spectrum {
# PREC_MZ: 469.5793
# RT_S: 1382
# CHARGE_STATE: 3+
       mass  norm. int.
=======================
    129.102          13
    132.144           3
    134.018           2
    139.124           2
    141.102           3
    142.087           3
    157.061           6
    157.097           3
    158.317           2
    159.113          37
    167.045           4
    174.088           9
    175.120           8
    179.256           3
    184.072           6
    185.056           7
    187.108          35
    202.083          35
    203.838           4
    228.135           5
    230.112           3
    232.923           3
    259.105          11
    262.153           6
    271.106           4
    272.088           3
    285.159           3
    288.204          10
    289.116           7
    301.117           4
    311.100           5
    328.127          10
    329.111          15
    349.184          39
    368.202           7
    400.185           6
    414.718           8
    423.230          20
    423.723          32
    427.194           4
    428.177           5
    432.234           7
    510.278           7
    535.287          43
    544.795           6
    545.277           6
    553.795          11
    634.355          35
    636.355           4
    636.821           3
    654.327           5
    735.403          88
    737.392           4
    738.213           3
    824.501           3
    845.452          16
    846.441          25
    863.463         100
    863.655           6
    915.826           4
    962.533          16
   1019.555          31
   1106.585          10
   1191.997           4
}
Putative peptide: VSNSGVQTVK(+58.01)SSR (fair)
Fragment ions:
175.120  y1
262.153  y2
349.184  y3
535.287  y4
634.355  y5
735.403  y6
368.202  y6^2
863.463  y7
432.234  y7^2
962.533  y8
1019.555  y9
510.278  y9^2
1106.585  y10
553.795  y10^2
654.327  y12^2
187.108  b2
845.452  y7-H2O
846.441  y7-NH3
423.230  y7-H2O^2
423.723  y7-NH3^2
544.795  y10-H2O^2
545.277  y10-NH3^2
427.194  b5-H2O
428.177  b5-NH3
159.113  a2
129.102  internal GV-CO
157.097  internal GV
174.088  internal SN-CO
184.072  internal SN-H2O
202.083  internal SN
228.135  internal VQ
259.105  internal NSG
271.106  internal SNS-H2O
285.159  internal GVQ
289.116  internal SNS

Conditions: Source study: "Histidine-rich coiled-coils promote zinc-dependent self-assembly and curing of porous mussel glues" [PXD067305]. Origin (species): Mytilus edulis. Digest: trypsin. The data come from Orbitrap Fusion.